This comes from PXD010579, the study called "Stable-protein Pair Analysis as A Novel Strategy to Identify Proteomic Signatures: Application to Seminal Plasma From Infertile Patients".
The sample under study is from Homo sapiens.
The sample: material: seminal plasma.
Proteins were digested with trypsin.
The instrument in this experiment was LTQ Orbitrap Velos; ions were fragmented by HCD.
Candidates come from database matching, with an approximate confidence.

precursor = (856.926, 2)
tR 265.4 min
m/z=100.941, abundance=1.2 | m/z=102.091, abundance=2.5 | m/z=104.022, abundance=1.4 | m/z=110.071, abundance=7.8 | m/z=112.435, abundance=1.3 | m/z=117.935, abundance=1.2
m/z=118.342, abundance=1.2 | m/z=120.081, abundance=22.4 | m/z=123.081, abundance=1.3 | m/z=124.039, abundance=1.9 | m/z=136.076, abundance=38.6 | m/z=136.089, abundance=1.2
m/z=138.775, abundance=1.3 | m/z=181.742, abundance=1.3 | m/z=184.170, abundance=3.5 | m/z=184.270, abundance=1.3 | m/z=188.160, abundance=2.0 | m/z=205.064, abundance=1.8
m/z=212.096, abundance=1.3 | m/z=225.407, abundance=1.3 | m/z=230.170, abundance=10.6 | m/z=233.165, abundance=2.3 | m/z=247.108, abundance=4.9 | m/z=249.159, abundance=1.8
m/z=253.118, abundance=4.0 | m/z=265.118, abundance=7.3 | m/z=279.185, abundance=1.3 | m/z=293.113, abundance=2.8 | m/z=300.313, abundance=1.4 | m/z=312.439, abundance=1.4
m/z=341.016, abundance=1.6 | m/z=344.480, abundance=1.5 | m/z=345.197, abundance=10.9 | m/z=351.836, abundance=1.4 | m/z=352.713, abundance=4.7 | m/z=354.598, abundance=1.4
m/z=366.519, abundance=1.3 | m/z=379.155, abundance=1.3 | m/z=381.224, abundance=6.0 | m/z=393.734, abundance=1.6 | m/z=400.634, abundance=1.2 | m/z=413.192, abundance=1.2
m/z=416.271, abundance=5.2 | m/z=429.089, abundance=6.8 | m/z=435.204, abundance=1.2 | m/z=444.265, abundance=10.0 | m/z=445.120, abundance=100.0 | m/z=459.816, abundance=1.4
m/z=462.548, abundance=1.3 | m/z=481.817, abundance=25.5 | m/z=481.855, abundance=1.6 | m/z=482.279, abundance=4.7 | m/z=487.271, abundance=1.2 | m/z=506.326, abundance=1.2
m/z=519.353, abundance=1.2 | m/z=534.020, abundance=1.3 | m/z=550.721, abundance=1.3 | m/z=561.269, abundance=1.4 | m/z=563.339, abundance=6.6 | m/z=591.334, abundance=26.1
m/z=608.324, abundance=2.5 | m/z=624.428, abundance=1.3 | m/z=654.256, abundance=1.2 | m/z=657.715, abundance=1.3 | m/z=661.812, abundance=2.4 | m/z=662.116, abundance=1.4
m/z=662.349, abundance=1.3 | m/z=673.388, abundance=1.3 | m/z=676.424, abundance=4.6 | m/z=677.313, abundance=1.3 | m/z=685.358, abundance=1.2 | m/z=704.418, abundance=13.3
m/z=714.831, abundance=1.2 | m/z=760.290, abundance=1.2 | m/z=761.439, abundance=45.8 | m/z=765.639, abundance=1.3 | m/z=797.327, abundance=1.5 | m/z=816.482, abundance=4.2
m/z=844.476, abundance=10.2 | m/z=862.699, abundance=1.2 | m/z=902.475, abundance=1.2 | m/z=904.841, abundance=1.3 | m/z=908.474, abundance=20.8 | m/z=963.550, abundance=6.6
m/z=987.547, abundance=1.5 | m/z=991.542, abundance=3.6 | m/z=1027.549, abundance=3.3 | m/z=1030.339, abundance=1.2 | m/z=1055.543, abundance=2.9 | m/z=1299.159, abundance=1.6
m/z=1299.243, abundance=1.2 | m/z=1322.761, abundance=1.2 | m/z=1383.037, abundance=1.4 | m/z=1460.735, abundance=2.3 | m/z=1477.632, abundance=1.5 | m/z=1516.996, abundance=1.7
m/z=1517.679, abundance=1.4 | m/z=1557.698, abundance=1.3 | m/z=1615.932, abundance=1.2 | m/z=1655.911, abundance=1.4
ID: (tmt)-DVFLGM(ox)FLYEYA, very high, 99%
Explained intensity: 46%
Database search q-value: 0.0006
Taxon: Homo sapiens
Observed mass: 1711.837 Da
Termini: one end was not made by the enzyme
Residues whose order the peaks leave open: L8-E10, Y11-A12
Ions assigned: 761.439: b5 | 136.076: imm. Y | 591.334: b3 | 120.081: imm. F | 908.474: b6 | 704.418: b4 | 345.197: b1 | 230.170: cleaved tag | 844.476: b6-CH4SO | 444.265: b2 | 563.339: a3 | 416.271: a2 | 676.424: a4 | 253.118: y2 | 991.542: b7-CH4SO | 1027.549: a7 | 1055.543: b7 | 1460.735: b10